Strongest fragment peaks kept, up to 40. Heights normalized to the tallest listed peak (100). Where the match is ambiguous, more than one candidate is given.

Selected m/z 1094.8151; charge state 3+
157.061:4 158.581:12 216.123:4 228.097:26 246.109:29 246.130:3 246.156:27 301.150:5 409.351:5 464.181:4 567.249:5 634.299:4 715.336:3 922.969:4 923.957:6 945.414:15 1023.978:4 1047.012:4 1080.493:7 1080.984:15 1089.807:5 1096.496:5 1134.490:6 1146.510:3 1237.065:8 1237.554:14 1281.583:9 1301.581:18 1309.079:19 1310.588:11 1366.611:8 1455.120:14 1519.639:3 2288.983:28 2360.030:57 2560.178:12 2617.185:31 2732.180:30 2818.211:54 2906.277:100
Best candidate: SSAMSSDGSLAENGVMAEEKPAPQMNGSTGDAR
Certainty: 0.99
PTMs: none
Matched intensity: 71%
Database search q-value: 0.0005
Organism: Homo sapiens
Stretches of unproven order: S1-A3, N13-V15, M16-E19, P21-A22, P23-N26, G27-D31, A32-R33
Assigned peaks: y29 (2906.277); y23 (2360.030); y26 (2617.185); y27 (2732.180); b3 (246.109); y22 (2288.983); y2 (246.156); b3-H2O (228.097); y26²⁺ (1309.079); y13 (1301.581); y18²⁺ (945.414); y25 (2560.178); b26²⁺ (1310.588); y24²⁺ (1237.065); y27²⁺ (1366.611); y21²⁺ (1080.493); y11²⁺ (567.249); b5 (464.181); b2-H2O (157.061); y14²⁺ (715.336)

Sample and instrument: This sample is of Homo sapiens origin. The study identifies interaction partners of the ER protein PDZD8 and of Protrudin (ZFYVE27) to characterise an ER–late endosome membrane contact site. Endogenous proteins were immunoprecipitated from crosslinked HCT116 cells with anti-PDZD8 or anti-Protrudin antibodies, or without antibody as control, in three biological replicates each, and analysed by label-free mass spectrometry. Conditions of this sample: strain: HCT116; material: cells; treatment: DSP crosslinking; extract: immunoprecipitation, on-bead tryptic digest. The digestion used trypsin. MS/MS acquired on Q Exactive Plus. Fragment m/z values are singly charged equivalents where a charge could be assigned, and as recorded otherwise.